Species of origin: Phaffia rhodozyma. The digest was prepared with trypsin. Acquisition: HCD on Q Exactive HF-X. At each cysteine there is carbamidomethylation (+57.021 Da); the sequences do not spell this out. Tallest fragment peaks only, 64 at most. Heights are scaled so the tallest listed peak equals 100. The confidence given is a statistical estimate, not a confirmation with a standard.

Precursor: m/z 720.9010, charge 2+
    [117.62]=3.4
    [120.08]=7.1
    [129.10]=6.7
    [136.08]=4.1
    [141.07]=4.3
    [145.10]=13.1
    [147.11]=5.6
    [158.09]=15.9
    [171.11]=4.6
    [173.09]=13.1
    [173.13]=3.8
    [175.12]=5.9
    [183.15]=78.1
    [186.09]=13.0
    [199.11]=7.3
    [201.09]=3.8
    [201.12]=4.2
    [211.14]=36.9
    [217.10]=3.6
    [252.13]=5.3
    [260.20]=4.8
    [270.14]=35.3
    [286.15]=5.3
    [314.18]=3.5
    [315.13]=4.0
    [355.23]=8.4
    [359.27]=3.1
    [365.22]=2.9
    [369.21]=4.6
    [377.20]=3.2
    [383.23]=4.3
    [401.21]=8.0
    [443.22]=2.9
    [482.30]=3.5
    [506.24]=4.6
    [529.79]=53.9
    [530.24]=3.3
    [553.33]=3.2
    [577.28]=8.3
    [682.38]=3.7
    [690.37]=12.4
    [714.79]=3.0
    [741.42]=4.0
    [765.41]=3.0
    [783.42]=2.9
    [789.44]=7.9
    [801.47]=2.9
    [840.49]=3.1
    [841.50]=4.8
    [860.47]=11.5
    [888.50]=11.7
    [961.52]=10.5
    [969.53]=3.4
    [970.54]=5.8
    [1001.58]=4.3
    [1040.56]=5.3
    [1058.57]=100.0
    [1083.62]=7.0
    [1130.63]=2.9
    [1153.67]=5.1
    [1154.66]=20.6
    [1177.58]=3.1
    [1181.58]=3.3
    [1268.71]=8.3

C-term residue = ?
K, lysine.

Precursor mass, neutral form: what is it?
1439.787 Da [(m/z − 1.00728) × 2].

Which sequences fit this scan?
TAPIPTAVLAETEK, probability 99%

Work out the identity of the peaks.
147.11 (y1), 377.20 (y3), 506.24 (y4), 577.28 (y5), 690.37 (y6), 789.44 (y7), 860.47 (y8), 961.52 (y9), 1058.57 (y10), 529.79 (y10 2+), 1268.71 (y12), 173.09 (b2), 270.14 (b3), 383.23 (b4), 129.10 (y1-H2O), 1040.56 (y10-H2O), 252.13 (b3-H2O), 365.22 (b4-H2O), 145.10 (a2), 355.23 (a4), 171.11 (internal AV), 183.15 (internal PI-CO), 199.11 (internal PT), 201.09 (internal AE), 211.14 (internal PI), 369.21 (internal PTAV), 482.30 (internal PTAVL), 553.33 (internal PTAVLA)

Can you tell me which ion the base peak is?
The ion y10 gives the peak at m/z 1058.57; it corresponds to the last 10 residues (PTAVLAETEK), charge 1+.

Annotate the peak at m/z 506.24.
The m/z 506.24 peak is y4, meaning the last 4 residues (ETEK), charge 1+.